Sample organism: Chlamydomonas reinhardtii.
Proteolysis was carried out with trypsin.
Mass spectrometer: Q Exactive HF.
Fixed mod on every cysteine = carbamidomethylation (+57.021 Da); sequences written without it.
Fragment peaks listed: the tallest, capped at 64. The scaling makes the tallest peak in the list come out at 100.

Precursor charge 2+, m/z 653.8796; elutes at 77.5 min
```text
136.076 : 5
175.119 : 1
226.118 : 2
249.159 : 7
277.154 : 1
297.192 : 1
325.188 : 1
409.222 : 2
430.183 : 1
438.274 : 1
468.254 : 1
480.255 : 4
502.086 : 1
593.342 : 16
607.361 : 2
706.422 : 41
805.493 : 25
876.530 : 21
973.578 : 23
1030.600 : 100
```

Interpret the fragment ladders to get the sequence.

The precursor m/z of 653.8796 at charge 2+ translates to a neutral mass of 1305.745 Da.

y series, C-terminal end first, starting from the mass of water plus a proton (19.018):
y1 175.119: +156.101 = R
y3 409.222: +234.103 = maybe A + Y, or F + S, or H + P; order not shown
y4 480.255: +71.033 = A
y5 593.342: +113.087 = L/I
y6 706.422: +113.080 = L/I
y7 805.493: +99.071 = V
y8 876.530: +71.037 = A
y9 973.578: +97.048 = P
y10 1030.600: +57.022 = G
How far from the last y ion to MH+? 276.15 = maybe L/I + Y; order not shown

Result: [gap 276.15]GPAVLLA[gap 234.103]R, incomplete where a mass is shown. Mass does not tell L from I, so L stands for either.

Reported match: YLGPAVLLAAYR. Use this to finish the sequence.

Gap 276.15 -> YL (276.147)
Gap 234.103 -> AY (234.100)
Its calculated mass is 1305.745 Da, and the precursor gives 1305.745.

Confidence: 99%
Explained peaks: 1030.60: y10, 706.42: y6, 805.49: y7, 973.58: y9, 876.53: y8, 593.34: y5, 249.16: a2, 136.08: Imm-Y, 480.26: y4, 226.12: int GPA, 409.22: y3, 175.12: y1, 277.15: b2, 325.19: int GPAV